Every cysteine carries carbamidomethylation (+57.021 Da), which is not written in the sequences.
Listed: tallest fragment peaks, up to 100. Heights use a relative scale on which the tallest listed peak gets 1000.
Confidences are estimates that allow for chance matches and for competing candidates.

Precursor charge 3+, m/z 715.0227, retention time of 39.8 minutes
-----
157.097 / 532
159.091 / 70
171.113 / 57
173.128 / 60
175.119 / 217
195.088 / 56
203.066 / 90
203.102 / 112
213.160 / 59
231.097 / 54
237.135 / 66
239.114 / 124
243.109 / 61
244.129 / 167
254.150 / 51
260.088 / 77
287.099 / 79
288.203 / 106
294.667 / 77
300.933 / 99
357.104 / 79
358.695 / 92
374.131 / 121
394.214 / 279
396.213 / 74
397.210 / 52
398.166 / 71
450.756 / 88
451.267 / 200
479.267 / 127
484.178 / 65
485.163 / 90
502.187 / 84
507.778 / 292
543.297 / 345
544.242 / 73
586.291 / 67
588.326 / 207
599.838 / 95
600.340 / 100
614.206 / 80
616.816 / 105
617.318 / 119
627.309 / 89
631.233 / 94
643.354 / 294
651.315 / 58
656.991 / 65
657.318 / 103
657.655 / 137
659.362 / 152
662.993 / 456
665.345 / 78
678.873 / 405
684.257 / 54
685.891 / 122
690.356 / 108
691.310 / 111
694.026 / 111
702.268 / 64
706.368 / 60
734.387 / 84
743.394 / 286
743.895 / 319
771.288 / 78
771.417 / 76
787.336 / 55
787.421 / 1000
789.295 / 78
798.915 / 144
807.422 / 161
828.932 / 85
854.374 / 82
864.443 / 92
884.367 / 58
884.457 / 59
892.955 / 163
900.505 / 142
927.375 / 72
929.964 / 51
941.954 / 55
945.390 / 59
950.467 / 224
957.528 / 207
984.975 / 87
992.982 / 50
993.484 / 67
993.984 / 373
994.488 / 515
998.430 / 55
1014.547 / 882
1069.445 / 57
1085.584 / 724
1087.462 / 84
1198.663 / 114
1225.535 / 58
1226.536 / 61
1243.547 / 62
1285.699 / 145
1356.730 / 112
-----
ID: GVSN[Deamidated]GNQEASIAGGIAGAHYIR, firm, 99%
Chemical formula: C90H143N29O32
Matched intensity: 74%
Bond coverage: 20 of 21
Measured neutral mass: 2142.046 Da
Peaks accounted for: 175.12 y1 +R, 288.20 y2 +I, 451.27 y3 +Y, 588.33 y4 +H, 294.67 y4++, 659.36 y5 +A, 358.70 y6++ +G, 787.42 y7 +A, 394.21 y7++, 900.51 y8 +I, 450.76 y8++, 957.53 y9 +G, 479.27 y9++, 1014.55 y10 +G, 507.78 y10++, 1085.58 y11 +A, 543.30 y11++, 1198.66 y12 +I, 599.84 y12++, 1285.70 y13 +S, 643.35 y13++, 1356.73 y14 +A, 678.87 y14++, 743.39 y15++ +E, 807.42 y16++ +Q, 864.44 y17++ +N, 892.96 y18++ +G, 950.47 y19++ +N[Deamidated], 993.98 y20++ +S, 662.99 y20+++, 157.10 b2 +GV, 244.13 b3 +S, 945.39 b10, 1243.55 b14, 984.98 b21++, 734.39 y15-H2O++, 798.92 y16-NH3++, 941.95 y19-NH3++, 398.17 b5-H2O, 927.38 b10-H2O, 1225.54 b14-H2O, 1226.54 b14-NH3, 171.11 int. GI, 203.07 int. SN[Deamidated], 243.11 int. NQ, 260.09 int. SN[Deamidated]G, 287.10 int. N[Deamidated]GN, 374.13 int. SN[Deamidated]GN, 600.34 y12++ M+1, 743.90 y15++ M+1, 994.49 y20++ M+1

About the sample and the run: Conditions of this sample: organism: Botrytis cinerea; strain: B05.10; material: mycelium; genotype: wild type; medium: YEPD; extract: anti-lactyllysine enriched tryptic peptides. Enzyme used for proteolysis: trypsin. Mass spectrometer: Q Exactive HF. Fragmentation method: HCD.